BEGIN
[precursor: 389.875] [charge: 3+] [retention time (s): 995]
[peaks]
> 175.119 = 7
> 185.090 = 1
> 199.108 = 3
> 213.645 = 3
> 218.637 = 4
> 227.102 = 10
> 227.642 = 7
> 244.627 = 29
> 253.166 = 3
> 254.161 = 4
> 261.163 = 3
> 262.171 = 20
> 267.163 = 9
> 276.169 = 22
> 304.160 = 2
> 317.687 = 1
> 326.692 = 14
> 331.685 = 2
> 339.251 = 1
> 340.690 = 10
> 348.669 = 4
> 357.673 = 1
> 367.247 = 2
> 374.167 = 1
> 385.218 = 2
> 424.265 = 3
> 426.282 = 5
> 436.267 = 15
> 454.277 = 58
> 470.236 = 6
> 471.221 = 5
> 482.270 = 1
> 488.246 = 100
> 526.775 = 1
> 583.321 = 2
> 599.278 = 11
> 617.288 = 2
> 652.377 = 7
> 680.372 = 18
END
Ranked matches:
#1 PRLSPEPSER (99%)
Cleavages seen: 7 of 9
Residues the ladder does not order: P1-R2, P7-S8
Assigned peaks: {"y1": 175.119, "int. SP": 185.090, "int. PE-28": 199.108, "b4-18^2+": 218.637, "int. PE": 227.102, "b4^2+": 227.642, "y4^2+": 244.627, "b2": 254.161, "b5-18^2+": 267.163, "b5^2+": 276.169, "y2": 304.160, "b6-18^2+": 331.685, "a3": 339.251, "b6^2+": 340.690, "y6-18^2+": 348.669, "y6^2+": 357.673, "b3": 367.247, "y3-17": 374.167, "a4": 426.282, "b4-18": 436.267, "b4": 454.277, "y4-18": 470.236, "y4-17": 471.221, "y4": 488.246, "y9-18^2+": 526.775, "y5-18": 599.278, "y5": 617.288, "a6": 652.377, "b6": 680.372}

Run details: Sample conditions: run type: standard. The technique used to fragment the peptides was HCD. The peptides are synthetic standards.